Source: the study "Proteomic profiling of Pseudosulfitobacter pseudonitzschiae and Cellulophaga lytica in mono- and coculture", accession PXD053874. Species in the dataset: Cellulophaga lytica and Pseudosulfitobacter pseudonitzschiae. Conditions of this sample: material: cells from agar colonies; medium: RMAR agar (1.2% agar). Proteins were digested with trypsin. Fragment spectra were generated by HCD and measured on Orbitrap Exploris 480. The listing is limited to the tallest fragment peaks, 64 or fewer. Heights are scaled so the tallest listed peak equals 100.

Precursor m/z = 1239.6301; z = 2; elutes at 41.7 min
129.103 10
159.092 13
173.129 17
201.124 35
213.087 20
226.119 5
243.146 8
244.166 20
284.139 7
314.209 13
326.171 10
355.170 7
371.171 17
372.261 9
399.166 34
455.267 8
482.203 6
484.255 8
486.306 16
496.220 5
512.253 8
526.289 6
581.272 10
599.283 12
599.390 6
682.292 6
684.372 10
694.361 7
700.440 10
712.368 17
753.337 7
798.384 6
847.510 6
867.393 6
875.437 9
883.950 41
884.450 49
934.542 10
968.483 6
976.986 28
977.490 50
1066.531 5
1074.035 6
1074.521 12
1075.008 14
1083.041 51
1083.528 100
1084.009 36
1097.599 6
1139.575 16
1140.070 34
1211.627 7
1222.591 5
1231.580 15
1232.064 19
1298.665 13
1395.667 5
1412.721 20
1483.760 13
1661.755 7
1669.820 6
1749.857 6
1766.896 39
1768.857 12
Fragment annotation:
* 129.10 = y1-H2O
* 159.09 = imm(W)
* 173.13 = a2
* 201.12 = b2
* 213.09 = int(PD)
* 243.15 = int(NK)
* 244.17 = y2
* 284.14 = int(WP)
* 314.21 = b3
* 326.17 = int(LPD)
* 372.26 = y3
* 399.17 = int(PDW)
* 486.31 = y4
* 496.22 = int(PDWP)
* 512.25 = int(LPDW)
* 526.29 = b5
* 599.39 = y5
* 684.37 = a6
* 694.36 = b6-H2O
* 700.44 = y6
* 712.37 = b6
* 753.34 = int(PDWPWA)
* 847.51 = y7
* 875.44 = y15-NH3^2
* 883.95 = y15^2
* 884.45 = y15^2 13C
* 934.54 = y8
* 968.48 = y16-NH3^2
* 976.99 = y16^2
* 977.49 = b8-H2O
* 1066.53 = b9
* 1074.04 = y18-H2O^2
* 1074.52 = y18-NH3^2
* 1083.04 = y18^2
* 1097.60 = y9
* 1139.58 = y19^2
* 1140.07 = y19^2 13C
* 1211.63 = y10
* 1298.67 = y11
* 1412.72 = y12
* 1483.76 = y13
* 1669.82 = y14
* 1749.86 = y15-NH3
* 1766.90 = y15
Peptide call: TVLPDWPWANSNYSFTINKPK 0.99
Chemical formula: C117H168N28O32
Monoisotopic mass: 2477.2379 Da
Explained intensity: 70%
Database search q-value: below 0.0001
Protein match: Peptidase M1 membrane alanine aminopeptidase (Celly_1304, F0RH91)
Organism: Cellulophaga lytica
Observed mass: 2477.246 Da
Order taken from the database: T1-V2, P4-D5, P20-K21